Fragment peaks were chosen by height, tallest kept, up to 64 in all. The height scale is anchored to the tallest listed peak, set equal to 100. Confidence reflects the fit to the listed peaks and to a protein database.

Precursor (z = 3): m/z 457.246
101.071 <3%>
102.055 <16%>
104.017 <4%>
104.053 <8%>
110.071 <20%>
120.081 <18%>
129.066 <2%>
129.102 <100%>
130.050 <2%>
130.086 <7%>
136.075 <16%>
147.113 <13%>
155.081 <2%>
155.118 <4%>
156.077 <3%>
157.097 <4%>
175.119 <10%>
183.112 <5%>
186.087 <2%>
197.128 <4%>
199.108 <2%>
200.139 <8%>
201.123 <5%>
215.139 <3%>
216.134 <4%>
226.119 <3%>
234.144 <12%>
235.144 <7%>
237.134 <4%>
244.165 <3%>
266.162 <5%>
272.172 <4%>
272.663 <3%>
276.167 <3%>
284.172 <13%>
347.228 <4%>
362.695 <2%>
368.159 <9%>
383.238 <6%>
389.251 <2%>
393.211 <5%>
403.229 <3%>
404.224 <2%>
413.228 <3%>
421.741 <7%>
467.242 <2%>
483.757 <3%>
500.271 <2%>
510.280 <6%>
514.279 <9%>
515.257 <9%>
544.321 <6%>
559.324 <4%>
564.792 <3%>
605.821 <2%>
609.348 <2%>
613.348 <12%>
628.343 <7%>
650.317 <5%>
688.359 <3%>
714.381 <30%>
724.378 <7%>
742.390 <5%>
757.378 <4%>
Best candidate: NSKGQLEVMVHK 99%
Modified residues: none; Molecular formula: C58H100N18O18S; Theoretical neutral mass: 1368.7184 Da; Backbone bonds with an ion: 7 of 11; Protein match: Leucine-rich repeat and coiled-coil domain-containing protein 1 (LRRCC1, Q9C099); Residues the ladder does not order: N1-Q5
Matched peaks:
147.113  y1
284.172  y2
383.238  y3
514.279  y4
613.348  y5
742.390  y6
515.257  b5
628.343  b6
757.378  b7
129.102  y1-H2O
130.086  y1-NH3
266.162  y2-H2O
724.378  y6-H2O
362.695  y6-H2O++
483.757  y8-NH3++
467.242  int VMVH
101.071  imm Q
102.055  imm E
104.053  imm M
110.071  imm H

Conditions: Sample from Homo sapiens. Experimental condition: material: ejaculated spermatozoa. The protein sample was treated with trypsin for digestion. The method of fragmentation was HCD.